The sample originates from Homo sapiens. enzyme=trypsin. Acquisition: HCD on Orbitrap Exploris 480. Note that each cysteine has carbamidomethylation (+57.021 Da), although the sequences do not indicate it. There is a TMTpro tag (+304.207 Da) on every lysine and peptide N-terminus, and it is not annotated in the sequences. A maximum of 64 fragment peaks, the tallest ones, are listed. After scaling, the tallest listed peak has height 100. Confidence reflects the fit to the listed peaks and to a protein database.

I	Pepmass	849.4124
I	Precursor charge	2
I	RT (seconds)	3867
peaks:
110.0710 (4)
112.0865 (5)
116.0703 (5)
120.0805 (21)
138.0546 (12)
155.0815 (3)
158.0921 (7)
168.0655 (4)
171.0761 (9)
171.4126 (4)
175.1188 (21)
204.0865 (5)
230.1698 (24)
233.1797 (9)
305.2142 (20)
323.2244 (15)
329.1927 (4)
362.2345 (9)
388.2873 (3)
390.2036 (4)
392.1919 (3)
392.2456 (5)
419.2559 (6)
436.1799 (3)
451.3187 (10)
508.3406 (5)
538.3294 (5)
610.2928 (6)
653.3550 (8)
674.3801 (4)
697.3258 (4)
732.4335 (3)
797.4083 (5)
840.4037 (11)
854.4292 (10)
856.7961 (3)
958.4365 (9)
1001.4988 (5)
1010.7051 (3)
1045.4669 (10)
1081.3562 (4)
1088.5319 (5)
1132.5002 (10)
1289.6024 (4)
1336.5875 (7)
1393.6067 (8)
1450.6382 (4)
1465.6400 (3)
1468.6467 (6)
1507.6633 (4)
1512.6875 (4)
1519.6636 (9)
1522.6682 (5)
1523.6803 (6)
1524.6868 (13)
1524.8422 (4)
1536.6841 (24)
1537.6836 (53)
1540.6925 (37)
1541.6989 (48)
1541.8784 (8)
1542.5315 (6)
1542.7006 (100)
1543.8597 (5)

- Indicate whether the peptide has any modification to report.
  No.

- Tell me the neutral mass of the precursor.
  Take the m/z, subtract 1.00728, multiply what remains by 2, and you get 1696.810 Da.

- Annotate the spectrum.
  175.12 (y1 +R), 610.29 (y6), 697.33 (y7 +S), 958.44 (y10 +GGF), 1045.47 (y11 +S), 1132.50 (y12 +S), 1336.59 (y14 +GF), 362.23 (b1 +G), 419.26 (b2 +G), 653.36 (b4 +FS), 797.41 (b6 +SG), 854.43 (b7 +G), 1001.50 (b8 +F), 1088.53 (b9 +S), 1289.60 (b12 +GGS), 158.09 (y1-17), 392.19 (y3-17), 538.33 (a3), 840.40 (p-18^2), 112.09 (R-17 immonium), 120.08 (F immonium), 305.21 (intact tag)

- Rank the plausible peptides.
  GGFSSGGFSGGSFSR
Confidence: very high

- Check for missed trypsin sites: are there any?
  The peptide contains none.

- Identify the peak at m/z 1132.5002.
  mz=1132.5002; ion=y12; description=the last 12 residues (SSGGFSGGSFSR), charge 1+

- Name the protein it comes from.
  Keratin, type I cytoskeletal 10 (KRT10, P13645), residues 45 to 59.

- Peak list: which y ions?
  y1, y6, y7, y10, y11, y12 and y14.